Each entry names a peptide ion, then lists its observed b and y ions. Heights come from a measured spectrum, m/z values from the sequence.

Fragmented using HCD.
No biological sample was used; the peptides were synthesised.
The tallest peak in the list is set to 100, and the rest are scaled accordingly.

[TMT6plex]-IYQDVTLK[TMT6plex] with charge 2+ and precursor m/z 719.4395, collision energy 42
mz: 343.254, int: 100 "b1"
mz: 376.276, int: 84 "y1"
mz: 489.360, int: 29 "y2"
mz: 506.318, int: 29 "b2"
mz: 590.407, int: 31 "y3"
mz: 634.376, int: 14 "b3"
mz: 689.476, int: 25 "y4"
mz: 749.403, int: 75 "b4"
mz: 804.503, int: 12 "y5"
mz: 848.472, int: 15 "b5"
mz: 932.561, int: 7 "y6"
mz: 949.519, int: 12 "b6"
mz: 1062.603, int: 4 "b7"
mz: 1095.625, int: 13 "y7"

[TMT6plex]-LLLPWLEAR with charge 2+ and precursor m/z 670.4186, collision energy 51
mz: 175.119, int: 51 "y1"
mz: 246.156, int: 49 "y2"
mz: 343.254, int: 100 "b1"
mz: 375.199, int: 4 "y3"
mz: 456.338, int: 86 "b2"
mz: 488.283, int: 4 "y4"
mz: 569.422, int: 60 "b3"
mz: 666.475, int: 2 "b4"
mz: 674.362, int: 2 "y5"
mz: 771.415, int: 8 "y6"
mz: 852.555, int: 2 "b5"
mz: 884.499, int: 2 "y7"
mz: 997.583, int: 1 "y8"

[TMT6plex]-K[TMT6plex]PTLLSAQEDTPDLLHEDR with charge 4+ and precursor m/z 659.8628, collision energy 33
mz: 175.119, int: 28 "y1"
mz: 278.627, int: 28 "y4 2+"
mz: 290.146, int: 17 "y2"
mz: 294.218, int: 14 "b1 2+"
mz: 335.169, int: 14 "y5 2+"
mz: 391.711, int: 10 "y6 2+"
mz: 393.268, int: 7 "b3 2+"
mz: 419.188, int: 21 "y3"
mz: 449.225, int: 7 "y7 2+"
mz: 449.810, int: 28 "b4 2+"
mz: 497.751, int: 86 "y8 2+"
mz: 506.352, int: 59 "b5 2+"
mz: 548.275, int: 24 "y9 2+"
mz: 549.868, int: 79 "b6 2+"
mz: 556.247, int: 69 "y4"
mz: 585.387, int: 76 "b7 2+"
mz: 587.428, int: 14 "b1"
mz: 649.416, int: 72 "b8 2+"
mz: 669.331, int: 34 "y5"
mz: 713.937, int: 34 "b9 2+"
mz: 771.451, int: 100 "b10 2+"
mz: 782.416, int: 21 "y6"
mz: 821.974, int: 45 "b11 2+"
mz: 897.442, int: 17 "y7"
mz: 928.014, int: 17 "b13 2+"
mz: 994.495, int: 59 "y8"
mz: 1011.697, int: 3 "b5"
mz: 1095.543, int: 7 "y9"
mz: 1169.766, int: 3 "b7"
mz: 1210.570, int: 3 "y10"

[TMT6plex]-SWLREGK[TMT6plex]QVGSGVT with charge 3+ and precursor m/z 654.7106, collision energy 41
mz: 120.066, int: 95 "y1"
mz: 219.134, int: 13 "y2"
mz: 317.202, int: 99 "b1"
mz: 386.737, int: 31 "b4 2+"
mz: 451.258, int: 10 "b5 2+"
mz: 503.282, int: 100 "b2"
mz: 616.366, int: 71 "b3"
mz: 658.398, int: 13 "b7 2+"
mz: 722.427, int: 36 "b8 2+"
mz: 730.425, int: 33 "y12 2+"
mz: 800.472, int: 14 "b10 2+"
mz: 823.465, int: 14 "y13 2+"
mz: 843.988, int: 55 "b11 2+"
mz: 872.499, int: 82 "b12 2+"
mz: 958.531, int: 33 "b6"
mz: 1061.615, int: 12 "y9"

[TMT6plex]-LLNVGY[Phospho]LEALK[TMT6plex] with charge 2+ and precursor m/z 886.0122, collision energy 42
mz: 343.254, int: 100 "b1"
mz: 376.276, int: 84 "y1"
mz: 456.338, int: 53 "b2"
mz: 489.360, int: 32 "y2"
mz: 560.397, int: 38 "y3"
mz: 570.381, int: 86 "b3"
mz: 669.450, int: 21 "b4"
mz: 689.440, int: 17 "y4"
mz: 726.471, int: 24 "b5"
mz: 802.524, int: 12 "y5"
mz: 969.501, int: 10 "b6"
mz: 1082.585, int: 6 "b7"
mz: 1102.575, int: 10 "y7"
mz: 1201.643, int: 4 "y8"
mz: 1211.627, int: 11 "b8"
mz: 1282.665, int: 5 "b9"
mz: 1428.770, int: 3 "y10"